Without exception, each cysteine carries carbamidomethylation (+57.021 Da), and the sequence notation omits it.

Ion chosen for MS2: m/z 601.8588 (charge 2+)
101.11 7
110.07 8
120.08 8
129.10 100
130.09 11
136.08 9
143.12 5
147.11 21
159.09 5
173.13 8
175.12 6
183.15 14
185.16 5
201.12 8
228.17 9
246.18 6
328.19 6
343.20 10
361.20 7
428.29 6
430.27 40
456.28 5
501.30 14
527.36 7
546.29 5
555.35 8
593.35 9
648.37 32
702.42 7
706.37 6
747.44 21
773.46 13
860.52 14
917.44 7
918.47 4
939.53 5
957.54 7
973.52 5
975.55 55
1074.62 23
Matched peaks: 147.11 y1+ +K, 246.18 y2+ +V, 430.27 y4+ +PS, 501.30 y5+ +A, 648.37 y6+ +F, 747.44 y7+ +V, 860.52 y8+ +L, 975.55 y9+ +D, 1074.62 y10+ +V, 228.17 b2+ +KV, 343.20 b3+ +D, 456.28 b4+ +L, 555.35 b5+ +V, 702.42 b6+ +F, 773.46 b7+ +A, 957.54 b9+ +PS, 129.10 y1-H2O+, 130.09 y1-NH3+, 939.53 b9-H2O+, 101.11 a1+, 428.29 a4+, 527.36 a5+, 593.35 p-NH3++, 328.19 VDL internal, 120.08 imm(F)
Interpretation: KVDLVFAPSVK
Assignment confidence: very high, 99%
PTMs: none; Precursor error: -3.3 ppm; Backbone bonds with an ion: 9 of 10; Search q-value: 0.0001; Neutral mass: 1201.703 Da; Order not shown by the fragments: P8-S9

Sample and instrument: Cleavage enzyme: trypsin. Spectra were acquired by HCD fragmentation; the instrument was Orbitrap Exploris 480.